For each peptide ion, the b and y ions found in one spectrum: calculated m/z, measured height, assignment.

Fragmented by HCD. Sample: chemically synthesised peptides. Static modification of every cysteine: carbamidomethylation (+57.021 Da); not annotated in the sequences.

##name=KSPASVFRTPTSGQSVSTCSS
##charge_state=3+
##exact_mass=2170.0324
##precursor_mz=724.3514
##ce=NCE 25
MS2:
{106.050, 68} [y1]
{193.082, 377} [y2]
{353.113, 358} [y3]
{454.160, 137} [y4]
{541.192, 167} [y5]
{630.341, 63} [b12(2+)]
{658.852, 96} [b13(2+)]
{722.881, 258} [b14(2+)]
{766.397, 398} [b15(2+)]
{815.931, 999} [b16(2+)]
{859.447, 474} [b17(2+)]
{909.971, 404} [b18(2+)]
{989.986, 384} [b19(2+)]
$$$$

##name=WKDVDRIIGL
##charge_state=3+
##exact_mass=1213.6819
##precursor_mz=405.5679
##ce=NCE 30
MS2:
{132.102, 999} [y1]
{189.123, 770} [y2]
{302.207, 24} [y3]
{315.182, 84} [b2]
{400.706, 563} [b6(2+)]
{430.208, 58} [b3]
{457.248, 298} [b7(2+)]
{513.790, 68} [b8(2+)]
{514.809, 35} [y9(2+)]
{542.301, 200} [b9(2+)]
{571.393, 41} [y5]
{644.304, 18} [b5]
{686.420, 55} [y6]
{785.488, 33} [y7]
{800.405, 99} [b6]
{900.515, 38} [y8]
{913.489, 77} [b7]
$$$$

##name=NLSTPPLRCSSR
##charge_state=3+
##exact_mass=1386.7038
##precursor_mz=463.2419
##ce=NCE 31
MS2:
{175.119, 65} [y1]
{228.134, 80} [b2]
{315.166, 10} [b3]
{438.229, 65} [y7(2+)]
{486.756, 311} [y8(2+)]
{509.214, 10} [y4]
{520.271, 6} [b9(2+)]
{537.280, 145} [y9(2+)]
{563.787, 21} [b10(2+)]
{580.796, 999} [y10(2+)]
{607.303, 5} [b11(2+)]
{637.338, 72} [y11(2+)]
{778.399, 10} [y6]
{875.452, 5} [y7]
$$$$

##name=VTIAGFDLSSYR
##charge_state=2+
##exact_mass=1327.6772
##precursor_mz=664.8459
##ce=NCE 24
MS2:
{175.119, 21} [y1]
{201.123, 309} [b2]
{314.207, 158} [b3]
{338.182, 22} [y2]
{385.245, 221} [b4]
{425.214, 73} [y3]
{442.266, 25} [b5]
{444.217, 6} [y7(2+)]
{472.727, 8} [y8(2+)]
{508.246, 41} [y9(2+)]
{512.246, 139} [y4]
{564.788, 390} [y10(2+)]
{589.334, 23} [b6]
{615.312, 77} [y11(2+)]
{625.330, 117} [y5]
{704.361, 25} [b7]
{740.357, 254} [y6]
{817.445, 10} [b8]
{887.426, 237} [y7]
{904.477, 5} [b9]
{944.447, 999} [y8]
{991.509, 2} [b10]
{1015.484, 844} [y9]
{1128.568, 293} [y10]
{1154.573, 1} [b11]
{1229.616, 41} [y11]
$$$$

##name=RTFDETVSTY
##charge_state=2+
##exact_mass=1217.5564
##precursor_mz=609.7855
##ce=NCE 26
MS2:
{182.081, 453} [y1]
{283.129, 431} [y2]
{370.161, 147} [y3]
{375.674, 63} [b6(2+)]
{405.224, 17} [b3]
{425.209, 44} [b7(2+)]
{468.725, 57} [b8(2+)]
{469.229, 31} [y4]
{520.251, 71} [b4]
{570.277, 13} [y5]
{649.294, 141} [b5]
{750.342, 389} [b6]
{849.410, 999} [b7]
{936.442, 497} [b8]
{1037.490, 331} [b9]
$$$$